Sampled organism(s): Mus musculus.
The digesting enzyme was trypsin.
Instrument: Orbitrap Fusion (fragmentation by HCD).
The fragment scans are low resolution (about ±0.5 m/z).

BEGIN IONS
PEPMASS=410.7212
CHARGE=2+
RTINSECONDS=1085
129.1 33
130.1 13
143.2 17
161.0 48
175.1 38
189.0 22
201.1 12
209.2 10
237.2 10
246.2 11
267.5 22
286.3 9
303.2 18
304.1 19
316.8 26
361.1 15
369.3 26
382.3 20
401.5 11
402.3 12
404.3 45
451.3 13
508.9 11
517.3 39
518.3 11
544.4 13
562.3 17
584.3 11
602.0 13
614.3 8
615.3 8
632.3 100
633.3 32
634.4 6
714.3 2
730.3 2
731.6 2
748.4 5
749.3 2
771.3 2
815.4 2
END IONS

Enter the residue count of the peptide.
Peptide length = 7 residues.

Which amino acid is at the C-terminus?
Arginine [R].

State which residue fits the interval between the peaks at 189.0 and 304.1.
The step is 115.1; aspartate (D) has residue mass 115.0 and matches it.

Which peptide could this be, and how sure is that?
GMDLTKR
Confidence: high
Other candidates: nothing close

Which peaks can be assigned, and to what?
175.1 = y1 | 303.2 = y2 | 404.3 = y3 | 517.3 = y4 | 632.3 = y5 | 316.8 = y5++ | 382.3 = y6++ | 189.0 = b2 | 304.1 = b3 | 614.3 = y5-H2O | 161.0 = a2 | 286.3 = y2-NH3 or b3-H2O | 401.5 = precursor-H2O++ | 633.3 = y5 M+1

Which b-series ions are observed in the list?
b2 and b3.